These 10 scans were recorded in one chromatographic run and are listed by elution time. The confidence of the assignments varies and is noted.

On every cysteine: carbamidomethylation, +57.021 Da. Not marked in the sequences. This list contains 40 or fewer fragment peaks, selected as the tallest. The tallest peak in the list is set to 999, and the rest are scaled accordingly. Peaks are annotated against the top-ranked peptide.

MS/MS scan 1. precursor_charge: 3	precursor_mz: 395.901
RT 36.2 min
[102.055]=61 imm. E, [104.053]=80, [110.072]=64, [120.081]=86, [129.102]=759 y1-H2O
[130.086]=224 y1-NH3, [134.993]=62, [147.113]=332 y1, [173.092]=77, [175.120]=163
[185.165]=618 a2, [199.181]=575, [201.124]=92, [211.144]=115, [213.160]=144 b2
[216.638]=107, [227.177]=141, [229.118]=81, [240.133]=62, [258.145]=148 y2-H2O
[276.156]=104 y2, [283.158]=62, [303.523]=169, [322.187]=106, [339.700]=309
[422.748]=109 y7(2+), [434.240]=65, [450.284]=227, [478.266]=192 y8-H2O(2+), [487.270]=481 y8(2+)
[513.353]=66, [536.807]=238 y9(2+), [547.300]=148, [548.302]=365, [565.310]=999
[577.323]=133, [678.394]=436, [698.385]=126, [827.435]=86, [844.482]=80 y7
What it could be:
1. LVEAVRIEEK: 95%
Protein match: Polyribonucleotide nucleotidyltransferase (pnp, A0ABT6TIN8)

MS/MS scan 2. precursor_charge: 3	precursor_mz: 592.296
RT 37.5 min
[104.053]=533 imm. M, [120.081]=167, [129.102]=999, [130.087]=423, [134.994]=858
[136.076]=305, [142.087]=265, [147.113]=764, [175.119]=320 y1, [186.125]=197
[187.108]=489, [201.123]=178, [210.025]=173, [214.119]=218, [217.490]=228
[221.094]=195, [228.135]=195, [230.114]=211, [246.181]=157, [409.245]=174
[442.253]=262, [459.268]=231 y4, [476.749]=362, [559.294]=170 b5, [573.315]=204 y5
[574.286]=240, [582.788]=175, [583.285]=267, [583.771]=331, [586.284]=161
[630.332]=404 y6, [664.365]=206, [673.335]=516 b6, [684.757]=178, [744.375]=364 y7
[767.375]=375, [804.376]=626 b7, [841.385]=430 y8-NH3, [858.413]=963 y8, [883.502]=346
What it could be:
1. KAEMVNMINNGNGQVR: 99%
Protein match: Large ribosomal subunit assembly factor BipA (bipA, A0A3D9IR16)

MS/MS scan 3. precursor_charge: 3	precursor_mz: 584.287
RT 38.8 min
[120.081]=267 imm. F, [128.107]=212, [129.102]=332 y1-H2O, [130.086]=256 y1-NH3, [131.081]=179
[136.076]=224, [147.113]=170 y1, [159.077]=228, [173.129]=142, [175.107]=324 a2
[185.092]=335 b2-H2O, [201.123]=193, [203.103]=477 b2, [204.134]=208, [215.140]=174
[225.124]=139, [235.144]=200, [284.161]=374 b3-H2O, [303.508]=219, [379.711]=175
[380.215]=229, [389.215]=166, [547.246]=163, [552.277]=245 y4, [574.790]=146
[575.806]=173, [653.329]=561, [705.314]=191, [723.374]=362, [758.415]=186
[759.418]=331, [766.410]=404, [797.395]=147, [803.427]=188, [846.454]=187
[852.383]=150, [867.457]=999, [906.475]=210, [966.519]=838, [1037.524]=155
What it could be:
1. TTVFRQTM(ox)FAEFEK: 60%
2. another sequence or form: 40%

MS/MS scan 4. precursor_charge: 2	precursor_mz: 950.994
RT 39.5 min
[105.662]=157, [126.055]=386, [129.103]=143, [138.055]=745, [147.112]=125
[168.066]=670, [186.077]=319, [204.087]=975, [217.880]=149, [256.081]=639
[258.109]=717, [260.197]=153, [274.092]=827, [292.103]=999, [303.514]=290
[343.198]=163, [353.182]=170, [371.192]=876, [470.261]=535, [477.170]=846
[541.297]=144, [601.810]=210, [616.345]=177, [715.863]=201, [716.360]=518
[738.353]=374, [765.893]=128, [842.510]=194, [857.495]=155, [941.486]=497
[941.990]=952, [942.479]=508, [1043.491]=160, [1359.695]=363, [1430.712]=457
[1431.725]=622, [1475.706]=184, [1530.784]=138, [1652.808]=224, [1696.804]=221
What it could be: unidentified

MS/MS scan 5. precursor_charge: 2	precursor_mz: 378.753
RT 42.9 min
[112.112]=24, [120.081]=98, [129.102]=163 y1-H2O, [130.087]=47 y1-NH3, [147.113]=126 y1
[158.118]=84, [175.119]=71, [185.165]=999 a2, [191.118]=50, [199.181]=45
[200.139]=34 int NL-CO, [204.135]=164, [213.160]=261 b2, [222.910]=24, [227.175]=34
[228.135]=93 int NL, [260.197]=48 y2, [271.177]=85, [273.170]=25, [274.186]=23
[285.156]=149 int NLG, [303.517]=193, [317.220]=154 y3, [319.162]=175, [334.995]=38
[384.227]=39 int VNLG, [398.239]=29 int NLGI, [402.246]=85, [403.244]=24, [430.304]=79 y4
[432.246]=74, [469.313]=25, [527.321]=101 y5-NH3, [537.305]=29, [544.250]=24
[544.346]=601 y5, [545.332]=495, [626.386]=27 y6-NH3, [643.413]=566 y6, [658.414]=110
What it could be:
1. IVNLGIK: 99%

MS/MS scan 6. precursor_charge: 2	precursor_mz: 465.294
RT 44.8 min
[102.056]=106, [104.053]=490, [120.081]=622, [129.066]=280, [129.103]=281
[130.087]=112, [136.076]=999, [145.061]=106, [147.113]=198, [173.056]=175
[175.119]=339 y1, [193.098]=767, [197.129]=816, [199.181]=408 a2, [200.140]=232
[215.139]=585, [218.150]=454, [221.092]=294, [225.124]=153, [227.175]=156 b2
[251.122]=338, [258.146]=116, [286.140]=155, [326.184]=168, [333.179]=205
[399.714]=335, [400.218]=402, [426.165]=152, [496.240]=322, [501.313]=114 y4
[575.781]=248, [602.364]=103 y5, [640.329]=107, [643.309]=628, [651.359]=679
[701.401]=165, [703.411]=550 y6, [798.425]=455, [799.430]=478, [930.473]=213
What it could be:
1. LLTTVLNR: 80%
2. another sequence or form: 20%

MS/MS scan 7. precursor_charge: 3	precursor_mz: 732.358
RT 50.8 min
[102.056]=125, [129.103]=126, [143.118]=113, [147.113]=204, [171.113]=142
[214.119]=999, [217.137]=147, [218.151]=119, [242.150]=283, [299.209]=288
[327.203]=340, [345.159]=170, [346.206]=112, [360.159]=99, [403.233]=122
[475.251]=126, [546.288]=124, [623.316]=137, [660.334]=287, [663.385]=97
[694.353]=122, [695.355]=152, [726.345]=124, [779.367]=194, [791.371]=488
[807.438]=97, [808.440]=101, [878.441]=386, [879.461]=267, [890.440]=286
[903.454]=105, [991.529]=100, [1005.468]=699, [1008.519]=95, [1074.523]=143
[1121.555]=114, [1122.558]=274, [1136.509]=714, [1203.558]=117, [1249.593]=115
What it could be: not identified

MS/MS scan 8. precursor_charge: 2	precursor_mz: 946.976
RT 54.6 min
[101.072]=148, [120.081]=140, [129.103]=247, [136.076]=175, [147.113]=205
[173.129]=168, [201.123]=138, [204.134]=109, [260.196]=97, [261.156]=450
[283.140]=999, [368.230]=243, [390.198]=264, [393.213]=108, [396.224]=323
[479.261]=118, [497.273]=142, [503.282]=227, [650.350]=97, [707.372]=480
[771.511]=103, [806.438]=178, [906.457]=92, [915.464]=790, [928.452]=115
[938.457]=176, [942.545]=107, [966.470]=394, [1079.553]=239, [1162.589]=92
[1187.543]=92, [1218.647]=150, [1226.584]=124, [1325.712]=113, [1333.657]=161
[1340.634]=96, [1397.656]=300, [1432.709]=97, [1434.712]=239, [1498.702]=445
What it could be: no confident match

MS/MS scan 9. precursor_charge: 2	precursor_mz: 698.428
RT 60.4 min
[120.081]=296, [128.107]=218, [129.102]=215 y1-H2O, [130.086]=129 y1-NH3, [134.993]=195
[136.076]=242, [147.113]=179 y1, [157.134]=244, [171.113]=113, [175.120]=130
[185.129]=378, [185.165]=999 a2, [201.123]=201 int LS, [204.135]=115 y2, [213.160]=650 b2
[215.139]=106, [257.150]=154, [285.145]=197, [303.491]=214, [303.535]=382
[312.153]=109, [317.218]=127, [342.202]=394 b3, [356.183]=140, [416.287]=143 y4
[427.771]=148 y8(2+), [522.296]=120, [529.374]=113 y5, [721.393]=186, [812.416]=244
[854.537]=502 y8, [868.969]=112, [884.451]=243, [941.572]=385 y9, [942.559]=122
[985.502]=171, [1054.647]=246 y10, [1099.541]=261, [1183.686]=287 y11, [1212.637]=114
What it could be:
1. LVELSPDLIIVGK: 98%
Protein match: Iron complex transport system substrate-binding protein (DFP98_10251, A0A3D9KPR8)

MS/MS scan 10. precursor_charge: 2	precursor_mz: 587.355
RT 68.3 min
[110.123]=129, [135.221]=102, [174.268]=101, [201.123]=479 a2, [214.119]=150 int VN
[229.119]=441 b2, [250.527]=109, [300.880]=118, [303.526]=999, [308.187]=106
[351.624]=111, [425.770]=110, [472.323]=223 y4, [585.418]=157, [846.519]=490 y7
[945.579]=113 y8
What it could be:
1. DLVNFIAILR: 90%
Protein match: Adenylosuccinate lyase (purB, A0ABT6TMW2)

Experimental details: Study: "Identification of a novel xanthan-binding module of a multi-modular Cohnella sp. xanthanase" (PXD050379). Organism of origin: Cohnella sp. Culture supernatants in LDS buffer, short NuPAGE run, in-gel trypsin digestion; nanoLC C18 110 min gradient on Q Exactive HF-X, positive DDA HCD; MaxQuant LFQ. The sample: strain: 56 VKM B-36720; genome: JAZDQE000000000; material: culture supernatant (secretome); extract: in-gel tryptic digest. The sample was digested using trypsin. MS/MS fragmentation: HCD.